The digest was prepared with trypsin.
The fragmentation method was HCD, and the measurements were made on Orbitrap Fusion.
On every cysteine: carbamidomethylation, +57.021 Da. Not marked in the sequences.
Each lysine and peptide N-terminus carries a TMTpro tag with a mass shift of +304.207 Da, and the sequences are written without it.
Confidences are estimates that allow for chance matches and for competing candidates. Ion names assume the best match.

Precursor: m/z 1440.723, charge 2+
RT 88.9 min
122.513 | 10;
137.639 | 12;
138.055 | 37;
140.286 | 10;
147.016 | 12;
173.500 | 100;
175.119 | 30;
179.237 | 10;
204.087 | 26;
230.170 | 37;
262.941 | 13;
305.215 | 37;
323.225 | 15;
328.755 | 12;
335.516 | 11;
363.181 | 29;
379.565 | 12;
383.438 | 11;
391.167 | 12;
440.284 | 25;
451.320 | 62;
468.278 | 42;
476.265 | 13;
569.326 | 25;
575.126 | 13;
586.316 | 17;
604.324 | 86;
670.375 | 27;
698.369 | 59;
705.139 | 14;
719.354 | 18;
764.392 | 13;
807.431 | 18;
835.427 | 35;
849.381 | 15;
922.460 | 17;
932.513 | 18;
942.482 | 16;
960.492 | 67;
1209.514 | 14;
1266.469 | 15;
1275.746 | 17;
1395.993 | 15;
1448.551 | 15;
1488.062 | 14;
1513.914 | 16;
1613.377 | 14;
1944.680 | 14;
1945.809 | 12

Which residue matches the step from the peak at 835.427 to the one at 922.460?
The separation is 87.033, consistent with serine (S) at residue mass 87.032.

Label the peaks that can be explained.
y_1 +R (175.12), y_3 +GM (363.18), y_4 +L (476.27), y_5 +Q (604.32), y_6 +D (719.35), y_8 +QL (960.49), b_1 +Y (468.28), b_2 +T (569.33), b_3 +E (698.37), b_4 +H (835.43), b_5 +S (922.46), y_8-H2O (942.48), a_1 (440.28), a_3 (670.38), a_4 (807.43), whole tag (305.22)

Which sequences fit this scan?
YTEHSTVGLAQQWDQLDQLGMR
Match confidence: very strong

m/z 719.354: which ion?
Identity of m/z 719.354: y_6 - the last 6 residues (DQLGMR), charge 1+.

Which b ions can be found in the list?
b1, b2, b3, b4 and b5.